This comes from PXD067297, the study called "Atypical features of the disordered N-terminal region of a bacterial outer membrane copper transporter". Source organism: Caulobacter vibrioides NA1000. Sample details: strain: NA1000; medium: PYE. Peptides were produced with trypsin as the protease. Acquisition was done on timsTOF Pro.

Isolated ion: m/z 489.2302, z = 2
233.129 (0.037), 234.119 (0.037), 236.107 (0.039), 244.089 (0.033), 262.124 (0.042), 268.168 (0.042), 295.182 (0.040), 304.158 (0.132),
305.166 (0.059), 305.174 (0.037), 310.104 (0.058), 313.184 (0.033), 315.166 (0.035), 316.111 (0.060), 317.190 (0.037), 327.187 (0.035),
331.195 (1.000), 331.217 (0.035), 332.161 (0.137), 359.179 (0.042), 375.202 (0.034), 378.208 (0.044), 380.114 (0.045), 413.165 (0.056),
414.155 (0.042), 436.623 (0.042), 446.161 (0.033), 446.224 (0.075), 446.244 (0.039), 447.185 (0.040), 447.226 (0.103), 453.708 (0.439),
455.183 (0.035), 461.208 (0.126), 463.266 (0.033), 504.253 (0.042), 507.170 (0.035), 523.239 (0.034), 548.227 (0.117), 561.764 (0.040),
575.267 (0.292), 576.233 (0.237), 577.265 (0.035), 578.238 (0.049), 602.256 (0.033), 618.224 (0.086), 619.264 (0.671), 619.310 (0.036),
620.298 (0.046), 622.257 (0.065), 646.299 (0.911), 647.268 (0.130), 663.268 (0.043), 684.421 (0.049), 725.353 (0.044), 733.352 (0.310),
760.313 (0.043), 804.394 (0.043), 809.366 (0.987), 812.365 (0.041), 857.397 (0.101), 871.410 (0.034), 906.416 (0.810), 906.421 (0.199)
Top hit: APYAEDPSK
Probability correct: 99%
Other candidates: none in contention
PTMs: none
Molecular formula: C43H64N10O16
Calculated monoisotopic mass: 976.4502 Da
Precursor error: -4.4 ppm
Backbone bonds with an ion: 6 of 8
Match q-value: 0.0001
Source protein: Deoxyguanosinetriphosphate triphosphohydrolase-like protein (CCNA_02087, B8GX62)
Residues: 11-19
Protein's organism: Caulobacter vibrioides
Precursor neutral mass: 976.446 Da
Order not fixed by the main ion series: P7-K9
Explained peaks:
233.129 (0.037) [?], 234.119 (0.037) [?], 236.107 (0.039) [?], 244.089 (0.033) [?], 262.124 (0.042) [?], 268.168 (0.042) [?], 295.182 (0.040) [?], 304.158 (0.132) [?],
305.166 (0.059) [?], 305.174 (0.037) [?], 310.104 (0.058) [?], 313.184 (0.033) [y3-H2O], 315.166 (0.035) [?], 316.111 (0.060) [internal AED], 317.190 (0.037) [?], 327.187 (0.035) [?],
331.195 (1.000) [y3], 331.217 (0.035) [?], 332.161 (0.137) [b3], 359.179 (0.042) [?], 375.202 (0.034) [?], 378.208 (0.044) [?], 380.114 (0.045) [?], 413.165 (0.056) [internal AEDP],
414.155 (0.042) [?], 436.623 (0.042) [?], 446.161 (0.033) [?], 446.224 (0.075) [y4], 446.244 (0.039) [?], 447.185 (0.040) [?], 447.226 (0.103) [?], 453.708 (0.439) [?],
455.183 (0.035) [?], 461.208 (0.126) [?], 463.266 (0.033) [?], 504.253 (0.042) [?], 507.170 (0.035) [?], 523.239 (0.034) [?], 548.227 (0.117) [?], 561.764 (0.040) [?],
575.267 (0.292) [y5], 576.233 (0.237) [internal PYAED], 577.265 (0.035) [?], 578.238 (0.049) [?], 602.256 (0.033) [?], 618.224 (0.086) [?], 619.264 (0.671) [?], 619.310 (0.036) [?],
620.298 (0.046) [?], 622.257 (0.065) [?], 646.299 (0.911) [y6], 647.268 (0.130) [b6], 663.268 (0.043) [?], 684.421 (0.049) [?], 725.353 (0.044) [?], 733.352 (0.310) [?],
760.313 (0.043) [?], 804.394 (0.043) [?], 809.366 (0.987) [y7], 812.365 (0.041) [?], 857.397 (0.101) [?], 871.410 (0.034) [?], 906.416 (0.810) [?], 906.421 (0.199) [y8]